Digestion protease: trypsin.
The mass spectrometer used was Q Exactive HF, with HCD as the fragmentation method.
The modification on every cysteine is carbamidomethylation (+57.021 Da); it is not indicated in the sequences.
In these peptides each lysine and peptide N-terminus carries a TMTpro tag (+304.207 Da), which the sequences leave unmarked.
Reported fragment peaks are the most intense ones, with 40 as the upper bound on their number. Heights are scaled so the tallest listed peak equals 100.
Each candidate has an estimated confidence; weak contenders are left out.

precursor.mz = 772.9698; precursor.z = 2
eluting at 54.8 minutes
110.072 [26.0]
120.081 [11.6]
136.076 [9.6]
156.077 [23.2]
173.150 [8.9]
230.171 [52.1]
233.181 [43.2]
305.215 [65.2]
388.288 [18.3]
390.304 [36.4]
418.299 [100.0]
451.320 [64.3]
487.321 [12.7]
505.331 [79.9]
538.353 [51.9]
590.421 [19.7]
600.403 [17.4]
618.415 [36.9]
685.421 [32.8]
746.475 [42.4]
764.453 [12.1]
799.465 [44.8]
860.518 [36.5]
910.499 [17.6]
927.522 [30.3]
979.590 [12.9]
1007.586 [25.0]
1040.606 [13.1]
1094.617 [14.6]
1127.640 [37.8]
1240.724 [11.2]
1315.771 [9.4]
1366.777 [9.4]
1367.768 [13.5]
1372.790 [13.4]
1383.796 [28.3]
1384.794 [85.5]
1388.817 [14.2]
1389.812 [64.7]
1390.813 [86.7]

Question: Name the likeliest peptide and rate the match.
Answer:
1. LSIQNFSK, probability 99%

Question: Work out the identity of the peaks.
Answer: 120.081 immonium F | 305.215 whole tag | 390.304 a1 | 418.299 b1 | 451.320 y1 | 487.321 b2-H2O | 505.331 b2 | 538.353 y2 | 590.421 a3 | 600.403 b3-H2O | 618.415 b3 | 685.421 y3 | 746.475 b4 | 764.453 parent-NH3^2+ | 799.465 y4 | 860.518 b5 | 910.499 y5-NH3 | 927.522 y5 | 979.590 a6 | 1007.586 b6 | 1040.606 y6 | 1094.617 b7 | 1127.640 y7

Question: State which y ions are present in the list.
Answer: y1, y2, y3, y4, y5, y6 and y7.